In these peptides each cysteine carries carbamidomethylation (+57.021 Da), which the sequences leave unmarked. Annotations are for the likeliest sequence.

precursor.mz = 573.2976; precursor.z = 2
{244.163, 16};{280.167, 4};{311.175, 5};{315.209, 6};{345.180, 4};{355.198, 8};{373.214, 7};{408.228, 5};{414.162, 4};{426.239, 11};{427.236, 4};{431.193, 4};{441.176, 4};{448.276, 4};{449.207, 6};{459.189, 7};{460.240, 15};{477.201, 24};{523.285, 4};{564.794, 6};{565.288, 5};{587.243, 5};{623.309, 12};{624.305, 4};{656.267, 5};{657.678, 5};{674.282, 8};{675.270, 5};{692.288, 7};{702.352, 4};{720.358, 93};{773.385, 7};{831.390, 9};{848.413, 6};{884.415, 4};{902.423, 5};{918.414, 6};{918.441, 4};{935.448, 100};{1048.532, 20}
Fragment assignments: 244.16: y2 +PK; 373.21: y3 +E; 460.24: y4 +S; 623.31: y5 +Y; 720.36: y6 +P; 848.41: y7 +Q; 935.45: y8 +S; 1048.53: y9 +I; 426.24: b4; 523.29: b5 +P; 773.39: b7 +YS; 902.42: b8 +E; 355.20: y3-H2O; 702.35: y6-H2O; 831.39: y7-NH3; 918.41: y8-NH3; 280.17: b3-H2O; 408.23: b4-H2O; 884.42: b8-H2O; 477.20: int(PYSE)
Peptide matches: {"PISQPYSEPK": "very strong"}
Elemental formula: C52H80N12O17
Monoisotopic mass: 1144.5764 Da
Precursor mass error: +3.7 ppm
Bonds covered: 8 of 9
Specificity: one end was not made by the enzyme
Stretches of unproven order: P9-K10

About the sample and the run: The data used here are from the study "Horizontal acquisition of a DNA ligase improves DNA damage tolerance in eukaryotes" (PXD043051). The biological material was derived from Adineta vaga. Recorded for this sample: material: whole animal soluble protein extract. Enzyme used for proteolysis: trypsin. What were the spectra measured on? timsTOF Pro.